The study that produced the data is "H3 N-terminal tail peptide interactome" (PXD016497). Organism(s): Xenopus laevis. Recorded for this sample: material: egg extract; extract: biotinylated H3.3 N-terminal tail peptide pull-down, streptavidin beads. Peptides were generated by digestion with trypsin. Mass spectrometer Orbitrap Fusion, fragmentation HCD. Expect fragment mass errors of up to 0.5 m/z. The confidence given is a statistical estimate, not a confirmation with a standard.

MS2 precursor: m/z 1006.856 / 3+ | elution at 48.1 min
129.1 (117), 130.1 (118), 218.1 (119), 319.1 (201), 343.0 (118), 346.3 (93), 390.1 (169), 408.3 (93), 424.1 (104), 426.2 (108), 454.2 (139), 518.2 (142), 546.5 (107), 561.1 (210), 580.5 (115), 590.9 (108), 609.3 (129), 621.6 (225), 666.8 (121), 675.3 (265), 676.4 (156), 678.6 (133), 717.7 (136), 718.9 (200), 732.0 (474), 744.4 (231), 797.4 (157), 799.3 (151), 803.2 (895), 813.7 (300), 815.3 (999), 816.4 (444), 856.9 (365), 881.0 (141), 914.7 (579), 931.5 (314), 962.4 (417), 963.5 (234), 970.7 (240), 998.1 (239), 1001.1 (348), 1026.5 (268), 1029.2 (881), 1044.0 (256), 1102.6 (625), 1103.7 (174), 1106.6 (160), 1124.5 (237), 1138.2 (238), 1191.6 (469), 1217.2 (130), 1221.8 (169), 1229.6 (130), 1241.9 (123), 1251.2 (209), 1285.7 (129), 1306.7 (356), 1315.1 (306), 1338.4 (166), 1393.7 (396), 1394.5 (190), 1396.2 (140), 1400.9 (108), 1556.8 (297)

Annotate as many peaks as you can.
| m/z | ion |
|---|---|
| 218.1 | y2 |
| 319.1 | y3 |
| 390.1 | y4 |
| 518.2 | y5 |
| 815.3 | y8 |
| 408.3 | y8^2 |
| 962.4 | y9 |
| 1191.6 | y11 |
| 1306.7 | y12 |
| 1393.7 | y13 |
| 1556.8 | y14 |
| 1138.2 | y21^2 |
| 744.4 | b7 |
| 1026.5 | b10 |
| 675.3 | b13^2 |
| 732.0 | b14^2 |
| 813.7 | b15^2 |
| 856.9 | b16^2 |
| 914.7 | b17^2 |
| 1029.2 | b19^2 |
| 1102.6 | b20^2 |
| 1251.2 | b23^2 |
| 1315.1 | b24^2 |
| 129.1 | y1-18 |
| 130.1 | y1-17 |
| 797.4 | y8-18 |
| 1106.6 | b11-17 |
| 1001.1 | p-18^3 |
| 816.4 | y8 iso1 |
| 963.5 | y9 iso1 |
| 1394.5 | y13 iso1 |

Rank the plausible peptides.
ASVTTRKPQGPPEIYSDTQFPSLQATAK (confidence 0.99)

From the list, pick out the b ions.
b7, b10, b13, b14, b15, b16, b17, b19, b20, b23 and b24.